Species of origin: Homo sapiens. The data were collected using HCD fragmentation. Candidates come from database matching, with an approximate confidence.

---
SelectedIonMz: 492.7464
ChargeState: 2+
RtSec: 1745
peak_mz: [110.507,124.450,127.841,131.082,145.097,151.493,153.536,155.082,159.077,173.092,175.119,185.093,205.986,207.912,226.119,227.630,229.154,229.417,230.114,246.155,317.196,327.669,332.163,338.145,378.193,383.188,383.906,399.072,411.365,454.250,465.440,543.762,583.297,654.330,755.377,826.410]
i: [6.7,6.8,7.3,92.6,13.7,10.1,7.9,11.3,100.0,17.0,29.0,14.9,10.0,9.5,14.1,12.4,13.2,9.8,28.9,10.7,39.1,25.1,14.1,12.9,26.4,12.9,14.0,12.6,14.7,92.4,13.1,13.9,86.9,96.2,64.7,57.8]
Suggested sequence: SAATAEHAAR (99%)
Modifications: none
Chemical formula: C39H65N15O15
Error: -0.2 ppm
Backbone bonds with an ion: 8 of 9
From protein: Ras association domain-containing protein 7 (RASSF7, Q02833)
Residues: 197-206
Neutral mass: 983.478 Da
Stretches of unproven order: S1-A2
Fragment annotation: 131.082 (a2), 145.097 (internal AT-CO), 155.082 (internal AT-H2O), 159.077 (b2), 173.092 (internal AT), 175.119 (y1), 230.114 (b3), 246.155 (y2), 317.196 (y3), 327.669 (y6++), 338.145 (internal AEH), 378.193 (y7++), 454.250 (y4), 583.297 (y5), 654.330 (y6), 755.377 (y7), 826.410 (y8)